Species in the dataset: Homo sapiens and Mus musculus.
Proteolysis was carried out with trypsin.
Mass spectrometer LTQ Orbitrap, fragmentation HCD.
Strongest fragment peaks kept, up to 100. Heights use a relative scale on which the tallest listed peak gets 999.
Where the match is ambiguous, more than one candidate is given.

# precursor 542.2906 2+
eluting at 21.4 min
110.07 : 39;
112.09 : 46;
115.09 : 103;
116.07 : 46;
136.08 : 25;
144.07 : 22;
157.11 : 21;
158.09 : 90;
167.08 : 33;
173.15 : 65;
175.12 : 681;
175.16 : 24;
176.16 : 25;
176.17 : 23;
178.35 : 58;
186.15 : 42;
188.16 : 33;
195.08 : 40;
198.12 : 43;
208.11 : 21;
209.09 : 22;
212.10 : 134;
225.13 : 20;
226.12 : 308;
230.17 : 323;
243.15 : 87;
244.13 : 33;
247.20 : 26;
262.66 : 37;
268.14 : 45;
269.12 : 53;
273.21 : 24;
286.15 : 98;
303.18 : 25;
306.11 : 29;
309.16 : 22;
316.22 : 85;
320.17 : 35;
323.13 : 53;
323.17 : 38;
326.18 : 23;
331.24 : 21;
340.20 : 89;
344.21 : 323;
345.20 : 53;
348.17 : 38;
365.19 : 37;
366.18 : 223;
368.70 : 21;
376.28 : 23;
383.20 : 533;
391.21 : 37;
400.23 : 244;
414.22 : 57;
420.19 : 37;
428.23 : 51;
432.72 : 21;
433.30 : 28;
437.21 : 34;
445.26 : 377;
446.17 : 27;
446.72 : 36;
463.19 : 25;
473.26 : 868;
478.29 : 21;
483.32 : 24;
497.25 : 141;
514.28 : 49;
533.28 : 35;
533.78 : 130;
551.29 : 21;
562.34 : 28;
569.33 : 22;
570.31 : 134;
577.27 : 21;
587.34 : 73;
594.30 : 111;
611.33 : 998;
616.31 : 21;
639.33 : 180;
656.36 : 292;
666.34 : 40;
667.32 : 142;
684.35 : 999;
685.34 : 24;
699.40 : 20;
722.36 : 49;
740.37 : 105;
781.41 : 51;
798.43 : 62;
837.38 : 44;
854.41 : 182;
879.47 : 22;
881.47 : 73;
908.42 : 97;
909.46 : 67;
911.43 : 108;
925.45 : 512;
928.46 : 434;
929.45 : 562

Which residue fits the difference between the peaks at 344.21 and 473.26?
That is a gap of 129.05, so it matches glutamate (E) (residue mass 129.04).

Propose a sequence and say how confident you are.
[TMT6plex]-NEPNPQR - 0.98

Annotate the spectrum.
684.35  b4
611.33  y5
473.26  b2
175.12  y1
383.20  y3-NH3
445.26  a2
230.17  whole tag
344.21  b1
226.12  internal-PQ
656.36  a4
400.23  y3
667.32  b4-NH3
497.25  y4-NH3
570.31  b3
212.10  internal-PN
533.78  prec-NH3++
594.30  y5-NH3
740.37  y6
286.15  y2-NH3
158.09  y1-NH3
316.22  a1
881.47  a6
909.46  b6
781.41  b5
722.36  y6-H2O
514.28  y4
112.09  imm R-NH3
198.12  internal-PQ-CO
666.34  b4-H2O
533.28  prec-H2O++
437.21  internal-PNPQ
303.18  y2
309.16  internal-PNP
157.11  y1-H2O

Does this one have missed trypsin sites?
No missed cleavages.

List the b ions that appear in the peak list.
b1, b2, b3, b4, b5 and b6.

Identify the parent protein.
Beta-1,4-galactosyltransferase 1 (B4GALT1, P15291, Homo sapiens), residues 349 to 355 (not unique: other genes encoding it, 3).

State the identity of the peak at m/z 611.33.
m/z 611.33 is assigned as y5, that is, the last 5 residues (PNPQR), charge 1+.